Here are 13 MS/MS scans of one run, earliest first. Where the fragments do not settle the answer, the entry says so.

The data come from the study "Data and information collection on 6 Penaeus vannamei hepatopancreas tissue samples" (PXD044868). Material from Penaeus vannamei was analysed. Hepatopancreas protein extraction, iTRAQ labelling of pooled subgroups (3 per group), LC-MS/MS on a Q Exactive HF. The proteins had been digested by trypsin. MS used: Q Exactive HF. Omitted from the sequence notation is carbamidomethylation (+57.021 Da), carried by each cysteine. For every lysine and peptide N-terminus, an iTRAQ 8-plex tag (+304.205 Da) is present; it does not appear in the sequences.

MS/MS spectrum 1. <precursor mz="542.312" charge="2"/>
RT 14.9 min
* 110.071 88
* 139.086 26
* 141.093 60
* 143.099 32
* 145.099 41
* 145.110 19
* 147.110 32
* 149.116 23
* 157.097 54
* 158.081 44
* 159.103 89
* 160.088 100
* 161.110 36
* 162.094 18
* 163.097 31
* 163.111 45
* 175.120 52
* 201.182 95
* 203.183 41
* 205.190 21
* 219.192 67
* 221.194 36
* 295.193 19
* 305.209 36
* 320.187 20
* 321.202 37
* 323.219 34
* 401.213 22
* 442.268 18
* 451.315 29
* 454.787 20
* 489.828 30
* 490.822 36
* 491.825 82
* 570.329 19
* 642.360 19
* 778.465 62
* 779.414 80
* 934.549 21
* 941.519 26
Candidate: none found
Precursor neutral mass: 1082.609 Da

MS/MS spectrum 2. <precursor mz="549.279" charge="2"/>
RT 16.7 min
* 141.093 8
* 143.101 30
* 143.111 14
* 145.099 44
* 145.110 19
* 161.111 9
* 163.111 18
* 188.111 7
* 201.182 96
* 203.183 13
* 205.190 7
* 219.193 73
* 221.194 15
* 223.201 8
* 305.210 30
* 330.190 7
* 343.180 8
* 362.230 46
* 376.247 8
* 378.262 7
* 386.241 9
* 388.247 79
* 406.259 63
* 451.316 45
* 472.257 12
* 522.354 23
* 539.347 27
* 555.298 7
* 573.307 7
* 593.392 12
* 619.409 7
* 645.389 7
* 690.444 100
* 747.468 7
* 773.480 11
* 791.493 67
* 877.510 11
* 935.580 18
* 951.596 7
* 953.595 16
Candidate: unidentified
Precursor neutral mass: 1096.543 Da

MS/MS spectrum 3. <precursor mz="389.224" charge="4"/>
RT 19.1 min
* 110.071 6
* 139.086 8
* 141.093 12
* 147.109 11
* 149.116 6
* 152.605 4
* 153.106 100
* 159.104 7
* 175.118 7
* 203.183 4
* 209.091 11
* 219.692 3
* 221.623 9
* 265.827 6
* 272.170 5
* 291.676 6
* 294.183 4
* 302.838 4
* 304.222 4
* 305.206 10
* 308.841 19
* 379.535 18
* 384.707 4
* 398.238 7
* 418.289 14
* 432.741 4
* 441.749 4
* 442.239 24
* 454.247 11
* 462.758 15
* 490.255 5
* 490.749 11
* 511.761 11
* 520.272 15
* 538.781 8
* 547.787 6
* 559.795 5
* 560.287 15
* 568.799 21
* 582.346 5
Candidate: LPDEGRPGRPR [probable, 90%]
Calculated mass: 1552.8741 Da
Backbone bonds with an ion: 7 of 10
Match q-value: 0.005
Precursor neutral mass: 1552.867 Da
Residues the ladder does not order: G5-R6, P7-R9
Peaks accounted for: y1 (175.118); y2 (272.170); y5 (582.346); y5^2 (291.676); y7^2 (398.238); y7^3 (265.827); y8^2 (462.758); y8^3 (308.841); y9^2 (520.272); y10^2 (568.799); y10^3 (379.535); y8-17^2 (454.247); y9-17^2 (511.761); y10-18^2 (559.795); y10-17^2 (560.287)

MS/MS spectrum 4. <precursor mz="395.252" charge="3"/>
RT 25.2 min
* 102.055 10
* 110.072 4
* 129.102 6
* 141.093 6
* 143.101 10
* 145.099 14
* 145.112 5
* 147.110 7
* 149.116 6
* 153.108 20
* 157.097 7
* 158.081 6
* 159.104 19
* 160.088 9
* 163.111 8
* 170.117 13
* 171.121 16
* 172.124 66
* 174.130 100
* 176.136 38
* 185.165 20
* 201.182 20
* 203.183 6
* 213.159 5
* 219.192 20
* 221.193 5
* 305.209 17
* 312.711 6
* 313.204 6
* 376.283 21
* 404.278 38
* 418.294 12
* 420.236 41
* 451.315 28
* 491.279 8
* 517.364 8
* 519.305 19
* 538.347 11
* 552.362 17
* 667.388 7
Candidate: VLEHILR [outside chance, 30%]
Precursor neutral mass: 1182.734 Da
Peaks accounted for: y4 (538.347); y5 (667.388); b1 (404.278); b2 (517.364); a1 (376.283); immonium E (102.055); immonium H (110.072)

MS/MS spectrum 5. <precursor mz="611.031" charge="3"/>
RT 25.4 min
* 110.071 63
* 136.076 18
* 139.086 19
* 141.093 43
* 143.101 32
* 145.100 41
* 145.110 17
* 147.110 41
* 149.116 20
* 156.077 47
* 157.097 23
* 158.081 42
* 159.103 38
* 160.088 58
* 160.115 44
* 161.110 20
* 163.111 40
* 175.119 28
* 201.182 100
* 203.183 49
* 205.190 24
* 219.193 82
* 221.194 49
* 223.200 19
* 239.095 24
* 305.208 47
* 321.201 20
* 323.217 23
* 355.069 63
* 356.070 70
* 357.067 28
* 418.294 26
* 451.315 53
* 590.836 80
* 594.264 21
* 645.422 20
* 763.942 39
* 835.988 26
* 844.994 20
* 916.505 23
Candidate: EGRPILICHK [outside chance, 25%]
Precursor neutral mass: 1830.071 Da
Peaks accounted for: y1 (451.315); immonium H (110.071)

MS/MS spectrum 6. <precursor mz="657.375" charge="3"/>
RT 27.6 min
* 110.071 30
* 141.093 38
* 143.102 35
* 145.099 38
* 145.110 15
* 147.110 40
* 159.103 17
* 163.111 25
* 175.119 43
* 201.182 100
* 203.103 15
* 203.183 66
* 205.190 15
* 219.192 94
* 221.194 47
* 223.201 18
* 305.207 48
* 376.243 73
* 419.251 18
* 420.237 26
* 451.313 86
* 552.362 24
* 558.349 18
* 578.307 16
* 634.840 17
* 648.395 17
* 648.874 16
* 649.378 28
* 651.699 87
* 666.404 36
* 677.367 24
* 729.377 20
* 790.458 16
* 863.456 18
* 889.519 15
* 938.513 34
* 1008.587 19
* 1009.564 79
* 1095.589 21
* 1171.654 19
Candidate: RLHIREEELESVR [uncertain, 55%]
Precursor neutral mass: 1969.103 Da
Peaks accounted for: y1 (175.119); p-17^3 (651.699); immonium H (110.071)

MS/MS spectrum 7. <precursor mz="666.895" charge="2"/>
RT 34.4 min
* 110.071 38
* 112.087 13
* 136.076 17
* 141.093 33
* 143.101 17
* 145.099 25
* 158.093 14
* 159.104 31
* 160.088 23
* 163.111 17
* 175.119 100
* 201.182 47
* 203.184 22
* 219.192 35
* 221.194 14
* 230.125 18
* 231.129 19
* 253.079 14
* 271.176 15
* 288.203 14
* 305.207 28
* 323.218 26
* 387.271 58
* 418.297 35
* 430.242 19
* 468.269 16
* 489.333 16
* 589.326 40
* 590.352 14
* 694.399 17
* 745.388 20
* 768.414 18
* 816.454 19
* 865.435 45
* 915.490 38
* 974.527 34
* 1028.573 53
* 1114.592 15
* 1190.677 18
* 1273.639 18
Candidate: LAVSVETPGR [favoured, 80%]
Precursor neutral mass: 1331.775 Da
Peaks accounted for: y1 (175.119); y4 (430.242); y7 (745.388); y9 (915.490); b1 (418.297); b2 (489.333); y1-17 (158.093); immonium R-17 (112.087)

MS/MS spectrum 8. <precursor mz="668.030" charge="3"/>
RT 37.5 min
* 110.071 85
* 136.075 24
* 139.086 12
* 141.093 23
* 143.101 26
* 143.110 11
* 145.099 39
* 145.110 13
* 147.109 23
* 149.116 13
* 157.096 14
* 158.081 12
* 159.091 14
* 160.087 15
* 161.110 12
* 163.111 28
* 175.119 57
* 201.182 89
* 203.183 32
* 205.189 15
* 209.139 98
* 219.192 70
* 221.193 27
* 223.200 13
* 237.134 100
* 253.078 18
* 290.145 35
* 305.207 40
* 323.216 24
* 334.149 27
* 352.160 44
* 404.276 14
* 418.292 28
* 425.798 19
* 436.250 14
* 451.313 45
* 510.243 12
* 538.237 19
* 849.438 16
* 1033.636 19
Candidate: MTSADELLKDDR [uncertain, 45%]
Precursor neutral mass: 2001.068 Da
Peaks accounted for: y1 (175.119); y2 (290.145); b1 (436.250)

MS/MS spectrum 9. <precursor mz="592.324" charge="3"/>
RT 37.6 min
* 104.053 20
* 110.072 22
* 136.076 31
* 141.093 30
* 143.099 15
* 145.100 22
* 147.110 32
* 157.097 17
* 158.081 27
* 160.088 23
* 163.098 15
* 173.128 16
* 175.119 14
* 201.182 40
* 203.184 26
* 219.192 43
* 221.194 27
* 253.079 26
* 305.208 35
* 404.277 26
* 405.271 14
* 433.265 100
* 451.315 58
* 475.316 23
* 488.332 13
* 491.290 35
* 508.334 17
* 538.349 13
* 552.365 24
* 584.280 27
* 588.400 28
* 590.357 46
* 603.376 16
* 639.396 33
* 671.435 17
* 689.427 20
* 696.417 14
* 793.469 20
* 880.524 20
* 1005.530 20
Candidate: WVVSDNMSTK [secure, 98%]
Calculated mass: 1773.9545 Da
Backbone bonds with an ion: 7 of 9
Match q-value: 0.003
Precursor neutral mass: 1773.950 Da
Residues the ladder does not order: S4-N6
Peaks accounted for: y1 (451.315); y2 (552.365); y3 (639.396); b1 (491.290); b2 (590.357); b3 (689.427); b6 (1005.530); immonium M (104.053)

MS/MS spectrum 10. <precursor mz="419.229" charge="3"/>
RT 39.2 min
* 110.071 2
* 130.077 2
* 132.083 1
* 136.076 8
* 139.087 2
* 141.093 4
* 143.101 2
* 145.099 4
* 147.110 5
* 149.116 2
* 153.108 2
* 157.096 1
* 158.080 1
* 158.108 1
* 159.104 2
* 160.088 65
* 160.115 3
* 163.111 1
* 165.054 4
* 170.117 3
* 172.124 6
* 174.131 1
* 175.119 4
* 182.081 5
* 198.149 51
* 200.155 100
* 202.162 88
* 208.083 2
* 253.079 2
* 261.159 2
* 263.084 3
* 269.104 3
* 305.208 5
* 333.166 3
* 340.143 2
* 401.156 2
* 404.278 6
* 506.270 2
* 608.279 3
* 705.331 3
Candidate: VFPGNFDR [uncertain, 60%]
Precursor neutral mass: 1254.665 Da
Peaks accounted for: y1 (175.119); y5 (608.279); y6 (705.331); b1 (404.278)

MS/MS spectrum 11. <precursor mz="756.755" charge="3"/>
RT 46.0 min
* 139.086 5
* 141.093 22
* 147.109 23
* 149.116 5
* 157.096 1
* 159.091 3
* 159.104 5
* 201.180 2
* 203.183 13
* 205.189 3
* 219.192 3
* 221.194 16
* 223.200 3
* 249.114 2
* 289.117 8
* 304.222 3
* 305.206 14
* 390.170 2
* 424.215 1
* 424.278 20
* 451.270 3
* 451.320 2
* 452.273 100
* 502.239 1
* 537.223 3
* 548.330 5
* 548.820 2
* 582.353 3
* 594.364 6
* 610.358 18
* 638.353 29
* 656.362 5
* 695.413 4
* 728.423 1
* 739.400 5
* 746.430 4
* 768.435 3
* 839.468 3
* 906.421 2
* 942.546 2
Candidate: GSVPTPVTADTVAWMK [probable, 90%]
Calculated mass: 2267.2445 Da
Backbone bonds with an ion: 7 of 15
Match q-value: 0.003
Precursor neutral mass: 2267.243 Da
Residues the ladder does not order: G1-V3, P4-T5, P6-V7, T8-V12
Peaks accounted for: y1 (451.320); y2 (582.353); y3 (768.435); y4 (839.468); b3 (548.330); b5 (746.430); b7 (942.546); b5-18 (728.423); immonium W (159.091)

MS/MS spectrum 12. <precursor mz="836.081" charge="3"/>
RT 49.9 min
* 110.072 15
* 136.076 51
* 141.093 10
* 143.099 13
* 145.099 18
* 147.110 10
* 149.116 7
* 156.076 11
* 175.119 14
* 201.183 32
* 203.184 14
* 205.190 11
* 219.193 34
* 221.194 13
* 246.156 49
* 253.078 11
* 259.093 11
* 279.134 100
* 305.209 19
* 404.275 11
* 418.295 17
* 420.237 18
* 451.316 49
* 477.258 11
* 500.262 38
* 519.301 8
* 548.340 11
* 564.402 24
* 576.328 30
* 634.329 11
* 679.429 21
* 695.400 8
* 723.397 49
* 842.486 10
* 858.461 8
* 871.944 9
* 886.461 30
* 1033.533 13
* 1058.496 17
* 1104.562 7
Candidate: DGVFYFADDDNTYDIK [secure, 99%]
Calculated mass: 2505.2161 Da
Backbone bonds with an ion: 11 of 15
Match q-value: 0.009
Precursor neutral mass: 2505.221 Da
Residues the ladder does not order: D8-T12
Peaks accounted for: y1 (451.316); y2 (564.402); y3 (679.429); y4 (842.486); b1 (420.237); b2 (477.258); b3 (576.328); b4 (723.397); b5 (886.461); b6 (1033.533); b7 (1104.562); a3 (548.340); a4 (695.400); a5 (858.461); immonium Y (136.076)

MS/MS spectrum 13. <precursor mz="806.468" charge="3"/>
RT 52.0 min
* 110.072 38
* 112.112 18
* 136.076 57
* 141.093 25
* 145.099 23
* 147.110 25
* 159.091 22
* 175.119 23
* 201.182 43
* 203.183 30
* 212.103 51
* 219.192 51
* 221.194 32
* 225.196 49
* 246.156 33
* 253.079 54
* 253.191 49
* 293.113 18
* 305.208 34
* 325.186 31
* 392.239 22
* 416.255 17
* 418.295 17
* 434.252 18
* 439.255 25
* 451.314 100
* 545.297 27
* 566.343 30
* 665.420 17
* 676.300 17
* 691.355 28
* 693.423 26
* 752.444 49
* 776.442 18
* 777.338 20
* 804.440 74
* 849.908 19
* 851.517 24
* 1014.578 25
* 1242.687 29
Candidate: EAEGLPLIDPNLVSVDK [secure, 99%]
Calculated mass: 2416.3675 Da
Backbone bonds with an ion: 10 of 16
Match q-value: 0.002
Precursor neutral mass: 2416.382 Da
Residues the ladder does not order: A2-G4, P6-L7, I8-D9, P10-L12
Peaks accounted for: y1 (451.314); y2 (566.343); y3 (665.420); y4 (752.444); y5 (851.517); b1 (434.252); b4 (691.355); b5 (804.440); b7 (1014.578); b9 (1242.687); a5 (776.442); PNL internal (325.186); PLID internal (439.255)